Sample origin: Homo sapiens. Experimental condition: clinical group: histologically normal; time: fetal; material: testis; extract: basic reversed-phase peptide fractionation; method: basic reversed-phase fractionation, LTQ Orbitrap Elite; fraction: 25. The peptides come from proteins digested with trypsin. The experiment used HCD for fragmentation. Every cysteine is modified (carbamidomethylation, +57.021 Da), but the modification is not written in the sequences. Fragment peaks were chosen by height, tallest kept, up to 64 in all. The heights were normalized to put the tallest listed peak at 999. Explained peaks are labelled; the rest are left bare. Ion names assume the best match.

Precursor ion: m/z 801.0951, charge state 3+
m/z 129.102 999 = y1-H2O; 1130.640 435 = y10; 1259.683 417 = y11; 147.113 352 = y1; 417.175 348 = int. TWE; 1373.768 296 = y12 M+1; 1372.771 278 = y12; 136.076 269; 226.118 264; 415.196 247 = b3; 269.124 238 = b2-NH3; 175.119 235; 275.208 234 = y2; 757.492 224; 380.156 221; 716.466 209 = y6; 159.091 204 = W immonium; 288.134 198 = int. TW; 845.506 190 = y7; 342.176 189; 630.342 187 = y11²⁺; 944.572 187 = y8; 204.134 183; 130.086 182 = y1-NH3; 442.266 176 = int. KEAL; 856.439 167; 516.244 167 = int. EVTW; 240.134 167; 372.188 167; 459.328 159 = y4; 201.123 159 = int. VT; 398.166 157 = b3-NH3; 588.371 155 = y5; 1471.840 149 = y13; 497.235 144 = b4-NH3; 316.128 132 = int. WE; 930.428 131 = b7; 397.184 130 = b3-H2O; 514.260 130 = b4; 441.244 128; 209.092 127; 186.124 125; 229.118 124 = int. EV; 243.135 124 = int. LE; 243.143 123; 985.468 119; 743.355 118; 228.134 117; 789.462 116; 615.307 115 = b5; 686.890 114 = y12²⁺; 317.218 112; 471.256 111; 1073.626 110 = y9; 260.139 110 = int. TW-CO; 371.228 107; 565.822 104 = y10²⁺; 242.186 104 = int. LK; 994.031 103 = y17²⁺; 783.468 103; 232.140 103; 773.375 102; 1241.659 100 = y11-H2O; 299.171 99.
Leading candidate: (carb)-NKEVTWEVLEGEVEKEALKK (0.99)
Mods: carbamylation on the N-terminus
Elemental formula: C106H173N27O36
Intensity explained: 68%
Bond coverage: 15 of 19
From protein: Lupus La protein (SSB, P05455)
Position in protein: 298-317